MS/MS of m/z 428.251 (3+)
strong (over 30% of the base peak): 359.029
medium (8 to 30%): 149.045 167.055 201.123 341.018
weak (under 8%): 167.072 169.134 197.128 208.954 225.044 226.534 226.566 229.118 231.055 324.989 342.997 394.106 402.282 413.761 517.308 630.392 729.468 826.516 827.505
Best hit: DLIDPVLDKVR
Chance of being right: 90%
Lower-ranked matches: none
Calculated mass: 1281.7293 Da
Bond coverage: 6 of 10
Order not fixed by the main ion series: D1-L2, I3-D4, K9-R11
Ions assigned: 201.123 a2 | 229.118 b2 | 402.282 y3 | 413.761 y7^2+ | 517.308 y4 | 630.392 y5 | 729.468 y6 | 826.516 y7

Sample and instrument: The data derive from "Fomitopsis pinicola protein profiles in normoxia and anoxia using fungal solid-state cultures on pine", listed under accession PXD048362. The sample analysed here came from Fomitopsis pinicola. The digest was prepared with trypsin. MS instrument: Orbitrap Exploris 480.